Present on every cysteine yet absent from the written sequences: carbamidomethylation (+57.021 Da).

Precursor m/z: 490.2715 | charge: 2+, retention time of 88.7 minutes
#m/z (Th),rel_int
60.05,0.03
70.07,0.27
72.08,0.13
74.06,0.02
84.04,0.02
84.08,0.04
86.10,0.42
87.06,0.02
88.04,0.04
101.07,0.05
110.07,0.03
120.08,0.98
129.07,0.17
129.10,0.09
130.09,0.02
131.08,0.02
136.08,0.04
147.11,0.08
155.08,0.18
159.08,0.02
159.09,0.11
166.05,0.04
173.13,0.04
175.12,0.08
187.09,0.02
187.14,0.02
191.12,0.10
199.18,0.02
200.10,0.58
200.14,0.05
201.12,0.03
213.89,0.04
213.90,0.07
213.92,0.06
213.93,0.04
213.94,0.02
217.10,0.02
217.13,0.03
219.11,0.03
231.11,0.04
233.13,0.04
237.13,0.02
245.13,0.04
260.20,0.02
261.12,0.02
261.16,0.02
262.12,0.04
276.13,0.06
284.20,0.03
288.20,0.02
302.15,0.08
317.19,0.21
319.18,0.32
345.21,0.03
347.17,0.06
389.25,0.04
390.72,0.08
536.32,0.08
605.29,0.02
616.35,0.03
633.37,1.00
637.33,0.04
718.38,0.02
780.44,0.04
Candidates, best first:
- AGAFPFTLR, probability 0.99
Calculated monoisotopic mass: 978.5287 Da
Precursor mass error: -0.3 ppm
Backbone bonds with an ion: 7 of 8
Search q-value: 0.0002
Protein: DNA-binding protein (CNAG_00935, J9VRE8)
Protein positions: 284-292
Order not shown by the fragments: A1-G2
Peaks accounted for: 70.07 -> immonium P, 74.06 -> immonium T, 86.10 -> immonium L/I, 101.07 -> a2, 120.08 -> immonium F, 129.07 -> b2, 175.12 -> y1, 191.12 -> int AF-CO, 200.10 -> b3, 217.13 -> int FP-CO, 219.11 -> int AF, 245.13 -> int FP, 276.13 -> int GAF, 288.20 -> y2, 317.19 -> y5++, 319.18 -> a4, 347.17 -> b4, 389.25 -> y3, 390.72 -> y6++, 536.32 -> y4, 616.35 -> y5-NH3, 633.37 -> y5, 780.44 -> y6

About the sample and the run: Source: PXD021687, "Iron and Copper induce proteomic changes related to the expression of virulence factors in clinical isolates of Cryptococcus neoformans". Taxonomy: Cryptococcus neoformans VNI. Recorded for this sample: strain: clinical isolate 2807 (VNI); material: cytoplasmic protein extract of yeast cells; medium: minimal medium. The digest was prepared with trypsin. Which instrument? Q Exactive HF.